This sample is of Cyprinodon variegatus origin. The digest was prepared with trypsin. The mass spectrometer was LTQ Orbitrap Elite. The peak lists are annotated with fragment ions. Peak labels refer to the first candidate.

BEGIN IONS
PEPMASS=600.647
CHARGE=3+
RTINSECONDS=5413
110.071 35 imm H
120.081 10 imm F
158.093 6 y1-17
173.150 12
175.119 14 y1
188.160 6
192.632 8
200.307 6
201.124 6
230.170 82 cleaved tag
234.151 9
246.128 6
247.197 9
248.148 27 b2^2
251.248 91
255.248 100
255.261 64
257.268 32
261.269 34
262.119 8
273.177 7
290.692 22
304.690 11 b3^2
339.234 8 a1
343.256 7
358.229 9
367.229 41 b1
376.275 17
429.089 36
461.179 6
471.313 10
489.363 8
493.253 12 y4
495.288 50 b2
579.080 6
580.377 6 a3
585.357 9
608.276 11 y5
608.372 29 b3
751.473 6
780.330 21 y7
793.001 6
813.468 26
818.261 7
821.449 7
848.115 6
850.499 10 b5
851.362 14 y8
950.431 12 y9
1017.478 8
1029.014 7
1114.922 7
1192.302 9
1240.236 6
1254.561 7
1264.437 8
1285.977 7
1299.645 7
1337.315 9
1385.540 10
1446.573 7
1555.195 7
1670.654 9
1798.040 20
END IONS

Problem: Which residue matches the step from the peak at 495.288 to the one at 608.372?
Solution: Measured gap 113.084 versus residue mass 113.084: a match to leucine or isoleucine (L/I).

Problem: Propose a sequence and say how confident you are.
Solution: {"[TMT6plex]-HQIIEVAGDDNFGR": "high, 99%"}

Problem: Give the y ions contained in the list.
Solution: y1, y4, y5, y7, y8 and y9.

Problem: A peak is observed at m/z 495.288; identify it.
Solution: At m/z 495.288: b2, corresponding to the first 2 residues (HQ), charge 1+.

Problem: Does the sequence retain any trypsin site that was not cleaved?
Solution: None were missed.